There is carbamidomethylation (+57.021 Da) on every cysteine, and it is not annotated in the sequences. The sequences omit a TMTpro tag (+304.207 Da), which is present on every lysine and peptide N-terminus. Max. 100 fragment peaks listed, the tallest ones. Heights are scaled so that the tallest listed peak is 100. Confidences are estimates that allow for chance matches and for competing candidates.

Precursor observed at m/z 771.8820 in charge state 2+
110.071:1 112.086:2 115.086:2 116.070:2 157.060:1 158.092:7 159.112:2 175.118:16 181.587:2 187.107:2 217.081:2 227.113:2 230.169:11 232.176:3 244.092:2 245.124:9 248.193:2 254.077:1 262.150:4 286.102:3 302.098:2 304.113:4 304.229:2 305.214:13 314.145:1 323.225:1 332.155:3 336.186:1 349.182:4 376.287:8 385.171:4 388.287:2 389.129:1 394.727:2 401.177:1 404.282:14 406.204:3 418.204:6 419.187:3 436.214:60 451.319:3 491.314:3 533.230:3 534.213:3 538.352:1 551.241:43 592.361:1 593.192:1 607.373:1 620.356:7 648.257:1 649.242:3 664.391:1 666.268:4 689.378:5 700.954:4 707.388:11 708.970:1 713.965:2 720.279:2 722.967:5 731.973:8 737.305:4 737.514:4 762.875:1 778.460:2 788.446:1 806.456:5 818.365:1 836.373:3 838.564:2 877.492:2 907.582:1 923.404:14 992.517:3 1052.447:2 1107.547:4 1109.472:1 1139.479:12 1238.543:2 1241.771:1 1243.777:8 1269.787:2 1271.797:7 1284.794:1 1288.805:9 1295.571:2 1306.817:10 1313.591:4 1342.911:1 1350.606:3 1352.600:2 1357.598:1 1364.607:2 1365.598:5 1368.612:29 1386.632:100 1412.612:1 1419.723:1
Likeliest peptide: VSESVADDSSSR
Confidence: almost certain, 99%
Matched intensity: 53%; Backbone bonds with an ion: 11 of 11; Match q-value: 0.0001
Peak identities: immonium R-NH3 112.086; y1-NH3 158.092; internal SV-CO 159.112; y1 175.118; internal SV 187.107; internal SE 217.081; y2-NH3 245.124; y2 262.150; internal SES-H2O 286.102; internal ADD 302.098; internal SES 304.113; whole tag 305.214; y3-NH3 332.155; y3 349.182; a1 376.287; internal ADDS 389.129; b1 404.282; y4-H2O 418.204; y4-NH3 419.187; y4 436.214; b2 491.314; y5-H2O 533.230; y5-NH3 534.213; y5 551.241; a3 592.361; b3 620.356; y6-H2O 648.257; y6-NH3 649.242; y6 666.268; b4-H2O 689.378; b4 707.388; y7-NH3 720.279; y7 737.305; precursor-H2O++ 762.875; a5 778.460; b5-H2O 788.446; b5 806.456; y8-H2O 818.365; y8 836.373; b6 877.492; y9 923.404; b7 992.517; y10 1052.447; b8 1107.547; y11 1139.479

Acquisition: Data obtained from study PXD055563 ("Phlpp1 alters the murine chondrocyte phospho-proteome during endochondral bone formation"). The sample under study is from Mus musculus. Experimental condition: material: chondrocytes; extract: total protein (unenriched); fraction: 10. Proteins were proteolysed with trypsin. Acquired on Orbitrap Fusion Lumos.